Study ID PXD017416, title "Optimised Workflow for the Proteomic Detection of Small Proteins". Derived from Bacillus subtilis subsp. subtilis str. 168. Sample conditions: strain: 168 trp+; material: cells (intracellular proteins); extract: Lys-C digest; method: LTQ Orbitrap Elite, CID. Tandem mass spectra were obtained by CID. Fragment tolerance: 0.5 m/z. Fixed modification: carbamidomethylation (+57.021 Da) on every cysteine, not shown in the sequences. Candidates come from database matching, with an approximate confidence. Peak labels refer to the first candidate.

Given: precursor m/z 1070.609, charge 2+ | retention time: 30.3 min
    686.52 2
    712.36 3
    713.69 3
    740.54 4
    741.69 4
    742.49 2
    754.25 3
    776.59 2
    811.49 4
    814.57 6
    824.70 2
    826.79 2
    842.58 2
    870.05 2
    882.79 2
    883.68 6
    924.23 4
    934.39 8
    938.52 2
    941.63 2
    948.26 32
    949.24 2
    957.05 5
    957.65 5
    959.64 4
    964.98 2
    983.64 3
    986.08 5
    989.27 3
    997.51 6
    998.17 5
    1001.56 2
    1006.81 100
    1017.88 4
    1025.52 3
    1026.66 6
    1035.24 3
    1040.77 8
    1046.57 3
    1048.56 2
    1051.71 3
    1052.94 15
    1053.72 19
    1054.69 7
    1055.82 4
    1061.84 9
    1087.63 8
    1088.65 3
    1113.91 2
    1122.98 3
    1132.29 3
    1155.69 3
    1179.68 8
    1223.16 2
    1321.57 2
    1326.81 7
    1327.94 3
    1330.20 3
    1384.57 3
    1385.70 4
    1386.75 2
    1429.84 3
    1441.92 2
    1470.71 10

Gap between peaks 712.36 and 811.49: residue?
A gap of 99.13 fits valine (V), residue mass 99.07.

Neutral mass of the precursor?
2139.203 Da; that is (m/z − 1.00728) times 2.

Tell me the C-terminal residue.
Lysine, written K.

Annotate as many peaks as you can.
712.36 [b8], 811.49 [b9], 814.57 [y7], 948.26 [b19^2], 983.64 [y9-17], 1053.72 [b11], 1054.69 [b11 isotope], 1061.84 [prec-18^2], 1087.63 [y10], 1088.65 [y10 isotope], 1179.68 [b13-18], 1326.81 [b14], 1327.94 [b14 isotope]

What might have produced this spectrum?
IVAAGSGRVLESGERVALEVK (0.99)

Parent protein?
Co-chaperonin GroES (groES, P28599), residues 39 to 59.

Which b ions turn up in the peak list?
b8, b9, b11, b14 and b19.

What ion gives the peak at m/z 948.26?
The ion observed at m/z 948.26 is b19^2. It represents the first 19 residues (IVAAGSGRVLESGERVALE), charge 2+.